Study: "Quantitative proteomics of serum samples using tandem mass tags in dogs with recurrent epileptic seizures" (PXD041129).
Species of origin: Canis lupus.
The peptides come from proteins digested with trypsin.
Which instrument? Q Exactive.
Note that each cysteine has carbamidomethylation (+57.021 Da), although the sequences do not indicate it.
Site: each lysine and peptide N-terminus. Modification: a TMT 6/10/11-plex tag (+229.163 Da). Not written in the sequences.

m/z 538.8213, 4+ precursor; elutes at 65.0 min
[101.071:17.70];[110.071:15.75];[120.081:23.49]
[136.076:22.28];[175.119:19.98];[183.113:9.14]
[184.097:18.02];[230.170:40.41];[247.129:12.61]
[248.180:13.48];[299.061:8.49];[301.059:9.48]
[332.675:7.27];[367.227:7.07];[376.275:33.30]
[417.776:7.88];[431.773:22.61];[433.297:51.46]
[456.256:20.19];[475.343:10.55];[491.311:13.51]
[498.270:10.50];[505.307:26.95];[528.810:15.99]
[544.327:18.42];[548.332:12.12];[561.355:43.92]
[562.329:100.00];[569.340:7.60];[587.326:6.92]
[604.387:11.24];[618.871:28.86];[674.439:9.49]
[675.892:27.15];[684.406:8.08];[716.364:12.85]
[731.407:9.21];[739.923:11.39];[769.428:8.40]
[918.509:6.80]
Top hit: KSSTFNLNQLQGK (confidence 99%)
PTMs: only the fixed ones | Molecular formula: C87[13C]12H165N22[15N]3O27 | Calculated mass: 2151.2620 Da | Precursor mass error: -2.8 ppm | Bonds covered: 9 of 12 | Precursor neutral mass: 2151.256 Da
Fragment assignments: imm. Q (101.071), imm. F (120.081), tag ion (230.170), y1 (376.275), b4++ (431.773), y2 (433.297), b5++ (505.307), y3-NH3 (544.327), y3 (561.355), b6++ (562.329), b7++ (618.871), y4 (674.439), b8++ (675.892), b9-NH3++ (731.407), b9++ (739.923)